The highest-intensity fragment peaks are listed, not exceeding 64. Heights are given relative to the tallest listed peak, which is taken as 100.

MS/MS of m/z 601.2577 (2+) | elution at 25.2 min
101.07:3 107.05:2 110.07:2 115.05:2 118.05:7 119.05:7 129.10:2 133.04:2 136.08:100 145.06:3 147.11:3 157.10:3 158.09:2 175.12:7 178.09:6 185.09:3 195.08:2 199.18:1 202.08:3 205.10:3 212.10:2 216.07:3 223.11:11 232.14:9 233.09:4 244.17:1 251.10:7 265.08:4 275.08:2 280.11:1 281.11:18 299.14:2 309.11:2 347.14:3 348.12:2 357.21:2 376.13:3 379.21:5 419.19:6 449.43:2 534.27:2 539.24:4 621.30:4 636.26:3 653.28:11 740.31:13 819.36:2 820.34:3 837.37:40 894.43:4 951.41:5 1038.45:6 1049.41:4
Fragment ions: 133.04 -> C(cam) immonium | 136.08 -> Y immonium | 157.10 -> internal PS-CO | 158.09 -> y1-NH3+ | 175.12 -> y1+ | 185.09 -> internal PS | 202.08 -> internal SN | 205.10 -> internal FG | 212.10 -> internal NP | 223.11 -> a2+ | 232.14 -> y2+ | 233.09 -> b2-H2O+ | 251.10 -> b2+ | 275.08 -> internal NC[+57.0215] | 299.14 -> internal SNP | 347.14 -> b3-H2O+ | 348.12 -> b3-NH3+ | 379.21 -> y3+ | 419.19 -> y7++ | 539.24 -> y4+ | 636.26 -> y5-NH3+ | 653.28 -> y5+ | 740.31 -> y6+ | 819.36 -> y7-H2O+ | 820.34 -> y7-NH3+ | 837.37 -> y7+ | 951.41 -> y8+ | 1038.45 -> y9+
Peptide candidates:
  YSNPSNC[+57.0215]FGR (confidence 0.99)
Modifications: carbamidomethylation on C7; Calculated monoisotopic mass: 1200.4982 Da; Precursor mass error: +2.2 ppm; Source protein: Alpha-2-macroglobulin (A2M, F6RI47); Precursor neutral mass: 1200.501 Da

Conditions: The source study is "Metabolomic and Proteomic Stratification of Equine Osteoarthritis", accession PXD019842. Derived from Equus caballus. The sample: material: synovial fluid; extract: native (no depletion). The enzyme used for digestion was trypsin. Spectrometer: Q Exactive.